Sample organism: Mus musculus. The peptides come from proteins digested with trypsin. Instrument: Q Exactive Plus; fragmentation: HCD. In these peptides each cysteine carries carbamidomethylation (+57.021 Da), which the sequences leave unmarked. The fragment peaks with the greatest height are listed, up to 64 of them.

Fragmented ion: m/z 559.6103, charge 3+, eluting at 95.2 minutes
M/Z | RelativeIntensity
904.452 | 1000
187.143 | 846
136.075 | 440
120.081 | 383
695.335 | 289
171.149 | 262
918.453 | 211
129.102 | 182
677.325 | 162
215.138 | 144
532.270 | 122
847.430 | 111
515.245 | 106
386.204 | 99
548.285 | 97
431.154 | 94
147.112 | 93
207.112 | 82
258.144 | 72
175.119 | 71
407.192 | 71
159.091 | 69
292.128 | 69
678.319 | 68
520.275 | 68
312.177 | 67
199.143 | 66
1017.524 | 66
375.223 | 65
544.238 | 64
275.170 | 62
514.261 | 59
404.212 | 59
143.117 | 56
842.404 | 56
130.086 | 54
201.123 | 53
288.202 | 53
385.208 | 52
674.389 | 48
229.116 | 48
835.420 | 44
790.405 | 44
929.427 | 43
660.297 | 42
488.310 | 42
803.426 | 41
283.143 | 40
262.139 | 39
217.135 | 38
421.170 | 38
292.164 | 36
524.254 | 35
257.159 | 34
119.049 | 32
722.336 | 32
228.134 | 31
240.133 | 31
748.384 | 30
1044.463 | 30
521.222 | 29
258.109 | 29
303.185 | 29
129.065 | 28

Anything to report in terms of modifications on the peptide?
None to report.

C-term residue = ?
K, that is, lysine.

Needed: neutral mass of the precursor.
First m/z − 1.00728, then × 3: 1675.809 Da.

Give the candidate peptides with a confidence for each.
1. YKDIIDSFYQEQK [0.99]

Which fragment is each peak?
136.075 = imm Y, 120.081 = imm F, 695.335 = y5, 129.102 = y1-H2O, 677.325 = y5-H2O, 532.270 = y4, 515.245 = y4-NH3, 386.204 = y3-H2O, 147.112 = y1, 258.144 = y2-NH3, 407.192 = b3, 520.275 = b4, 275.170 = y2, 514.261 = y4-H2O, 404.212 = y3, 842.404 = y6, 130.086 = y1-NH3, 835.420 = b7, 929.427 = y7, 421.170 = internal-YQE, 292.164 = b2, 257.159 = y2-H2O, 748.384 = b6, 1044.463 = y8

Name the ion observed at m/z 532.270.
m/z 532.270 is due to y4, that is, the last 4 residues (QEQK), charge 1+.